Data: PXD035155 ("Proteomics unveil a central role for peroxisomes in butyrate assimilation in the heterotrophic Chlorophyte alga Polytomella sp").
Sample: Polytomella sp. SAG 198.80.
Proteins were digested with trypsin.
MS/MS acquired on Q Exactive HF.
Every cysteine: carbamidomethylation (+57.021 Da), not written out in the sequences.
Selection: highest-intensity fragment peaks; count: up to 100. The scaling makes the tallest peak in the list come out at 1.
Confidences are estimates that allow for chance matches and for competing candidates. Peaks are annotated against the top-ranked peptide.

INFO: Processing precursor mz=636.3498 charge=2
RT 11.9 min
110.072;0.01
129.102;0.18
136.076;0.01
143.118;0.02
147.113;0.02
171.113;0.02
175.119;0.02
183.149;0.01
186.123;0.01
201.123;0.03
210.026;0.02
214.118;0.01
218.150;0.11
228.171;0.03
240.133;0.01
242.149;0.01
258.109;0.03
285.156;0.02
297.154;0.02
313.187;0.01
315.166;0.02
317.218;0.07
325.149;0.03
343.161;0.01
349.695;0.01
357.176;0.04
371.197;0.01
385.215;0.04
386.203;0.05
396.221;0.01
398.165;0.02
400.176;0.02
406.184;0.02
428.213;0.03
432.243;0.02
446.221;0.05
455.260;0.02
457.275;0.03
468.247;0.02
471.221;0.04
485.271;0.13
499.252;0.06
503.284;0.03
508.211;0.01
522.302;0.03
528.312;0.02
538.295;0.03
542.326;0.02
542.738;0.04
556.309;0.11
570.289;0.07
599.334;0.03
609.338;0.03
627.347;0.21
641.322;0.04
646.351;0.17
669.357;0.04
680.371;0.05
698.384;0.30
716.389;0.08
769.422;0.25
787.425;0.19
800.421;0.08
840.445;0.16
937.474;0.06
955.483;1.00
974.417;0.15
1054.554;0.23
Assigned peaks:
955.483,b(11)
698.384,b(8)
769.422,b(9)
1054.554,b(12)
627.347,b(7)
787.425,y(9)
840.445,b(10)
485.271,b(5)
556.309,b(6)
218.150,y(2)
716.389,y(8)
317.218,y(3)
937.474,b(11)-H2O
386.203,b(4)
680.371,b(8)-H2O
357.176,int GEAV
385.215,b(9) 2+
457.275,a(5)
609.338,b(7)-H2O
258.109,int GEA
228.171,int VK
503.284,y(5)
538.295,b(6)-H2O
201.123,y(2)-NH3
528.312,a(6)
297.154,b(3)-H2O
315.166,b(3)
285.156,int AAAA
432.243,y(4)
468.247,b(5)-NH3
143.118,int AV-CO
171.113,int AV
349.695,b(8) 2+
313.187,int AVAA
186.123,b(2)
214.118,int AAA
242.149,int AVA
Shortlist:
1. KGEAVAAAAADVKA, 99%
Modifications: none
Elemental formula: C54H94N16O19
Calculated monoisotopic mass: 1270.6881 Da
Precursor mass error: -2.4 ppm
From protein: threonine--tRNA ligase (PPAR00522_LOCUS19218, A0A7S0VMW3)
Residues: 734-747
Neutral mass: 1270.685 Da